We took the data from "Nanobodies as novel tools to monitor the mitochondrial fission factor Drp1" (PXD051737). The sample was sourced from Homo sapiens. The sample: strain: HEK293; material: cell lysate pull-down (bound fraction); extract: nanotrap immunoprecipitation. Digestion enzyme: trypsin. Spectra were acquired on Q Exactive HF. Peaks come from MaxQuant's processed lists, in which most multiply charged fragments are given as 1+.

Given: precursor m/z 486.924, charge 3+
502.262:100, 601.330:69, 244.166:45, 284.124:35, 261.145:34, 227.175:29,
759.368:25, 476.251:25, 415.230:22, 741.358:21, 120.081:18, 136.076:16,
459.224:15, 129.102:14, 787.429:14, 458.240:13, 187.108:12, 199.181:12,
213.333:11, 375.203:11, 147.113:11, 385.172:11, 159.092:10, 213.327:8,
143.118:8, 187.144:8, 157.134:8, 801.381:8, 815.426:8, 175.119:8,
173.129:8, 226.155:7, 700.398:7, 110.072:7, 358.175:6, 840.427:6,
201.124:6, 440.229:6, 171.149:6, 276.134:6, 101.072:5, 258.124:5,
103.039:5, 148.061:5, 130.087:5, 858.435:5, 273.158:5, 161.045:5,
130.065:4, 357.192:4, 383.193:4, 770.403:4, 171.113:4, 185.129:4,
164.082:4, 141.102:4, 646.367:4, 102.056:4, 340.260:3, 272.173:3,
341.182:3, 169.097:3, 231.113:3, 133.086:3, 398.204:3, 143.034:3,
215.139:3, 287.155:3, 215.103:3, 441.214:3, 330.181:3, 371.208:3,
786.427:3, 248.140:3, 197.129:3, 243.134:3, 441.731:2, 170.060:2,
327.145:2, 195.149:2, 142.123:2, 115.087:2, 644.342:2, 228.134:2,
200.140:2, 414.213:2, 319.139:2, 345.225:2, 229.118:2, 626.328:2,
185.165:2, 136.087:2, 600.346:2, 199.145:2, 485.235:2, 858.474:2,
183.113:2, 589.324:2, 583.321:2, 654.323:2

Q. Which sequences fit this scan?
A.
1. QFVTPADVVSGNPK, probability 99%

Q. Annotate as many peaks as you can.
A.
- y1, 147.113
- y2, 244.166
- y4, 415.230
- y5, 502.262
- y6, 601.330
- y7, 700.398
- y8, 815.426
- b2, 276.134
- b3, 375.203
- b4, 476.251
- b6, 644.342
- b7, 759.368
- b8, 858.435
- y1-H2O, 129.102
- y1-NH3, 130.087
- y2-H2O, 226.155
- y3-NH3, 341.182
- y4-NH3, 398.204
- y5-NH3, 485.235
- y6-H2O, 583.321
- b2-H2O, 258.124
- b3-H2O, 357.192
- b3-NH3, 358.175
- b4-H2O, 458.240
- b4-NH3, 459.224
- b6-H2O, 626.328
- b7-H2O, 741.358
- b8-H2O, 840.427
- a1, 101.072
- a2, 248.140
- int(PA-CO), 141.102
- int(PA), 169.097
- int(VV-CO), 171.149
- int(VT-CO), 173.129
- int(VT-H2O), 183.113
- int(VS), 187.108
- int(VV), 199.145
- int(VT), 201.124
- int(DV), 215.103
- int(PAD), 284.124
- int(PADV), 383.193
- int(TPAD), 385.172
- immonium F, 120.081

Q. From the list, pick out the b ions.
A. b2, b3, b4, b6, b7 and b8.

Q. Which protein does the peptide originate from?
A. Plastin-1 (PLS1, Q14651), residues 349 to 362; it is shared, with other genes numbering 1.